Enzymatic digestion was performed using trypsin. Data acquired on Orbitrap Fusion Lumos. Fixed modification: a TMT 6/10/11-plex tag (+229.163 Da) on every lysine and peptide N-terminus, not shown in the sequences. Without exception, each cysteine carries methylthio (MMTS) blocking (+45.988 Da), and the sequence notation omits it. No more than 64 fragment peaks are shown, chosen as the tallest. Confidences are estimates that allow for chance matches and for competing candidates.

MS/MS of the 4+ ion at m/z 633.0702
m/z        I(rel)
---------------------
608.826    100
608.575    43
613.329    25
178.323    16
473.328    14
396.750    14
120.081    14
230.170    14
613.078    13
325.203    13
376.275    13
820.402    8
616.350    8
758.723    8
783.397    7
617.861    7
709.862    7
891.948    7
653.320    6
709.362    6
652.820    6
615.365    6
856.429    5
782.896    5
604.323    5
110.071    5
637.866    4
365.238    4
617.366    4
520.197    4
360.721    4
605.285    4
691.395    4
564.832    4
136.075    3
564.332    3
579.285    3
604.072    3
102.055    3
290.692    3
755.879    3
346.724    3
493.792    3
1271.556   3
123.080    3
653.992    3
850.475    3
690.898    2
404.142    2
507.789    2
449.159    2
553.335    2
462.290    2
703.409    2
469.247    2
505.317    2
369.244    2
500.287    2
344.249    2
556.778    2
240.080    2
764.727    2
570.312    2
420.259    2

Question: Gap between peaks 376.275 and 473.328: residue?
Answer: The match is proline (P): gap 97.053, residue mass 97.053.

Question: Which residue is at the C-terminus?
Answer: The residue is lysine (K).

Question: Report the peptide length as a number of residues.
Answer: The peptide has 16 residues.

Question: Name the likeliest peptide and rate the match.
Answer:
1. RPPS(+79.97)AFFLFCSEYRPK - very high, 99%

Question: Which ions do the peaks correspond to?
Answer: 376.28 -> y1 +K, 473.33 -> y2 +P, 396.75 -> y4++ +YR, 579.29 -> y7++ +CSE, 652.82 -> y8++ +F, 709.36 -> y9++ +L, 782.90 -> y10++ +F, 856.43 -> y11++ +F, 891.95 -> y12++ +A, 290.69 -> b3++ +RPP, 556.78 -> b7++, 325.20 -> b4-H3PO4++, 360.72 -> b5-H3PO4++, 507.79 -> b7-H3PO4++, 564.33 -> b8-H3PO4++, 637.87 -> b9-H3PO4++, 755.88 -> b11-H3PO4++, 820.40 -> b12-H3PO4++, 608.58 -> precursor-H3PO4++++, 102.06 -> Imm-E, 120.08 -> Imm-F, 136.08 -> Imm-Y, 230.17 -> tag ion, 564.83 -> b8-H3PO4++ 13C, 608.83 -> precursor-H3PO4++++ 13C, 653.32 -> y8++ 13C, 709.86 -> y9++ 13C, 783.40 -> y10++ 13C

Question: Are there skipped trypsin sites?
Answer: Zero.

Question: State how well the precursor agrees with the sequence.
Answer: Using the theoretical m/z of 633.0702, one obtains an error of +0.1 ppm.

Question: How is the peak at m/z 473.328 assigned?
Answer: m/z 473.328 is y2: the last 2 residues (PK), charge 1+.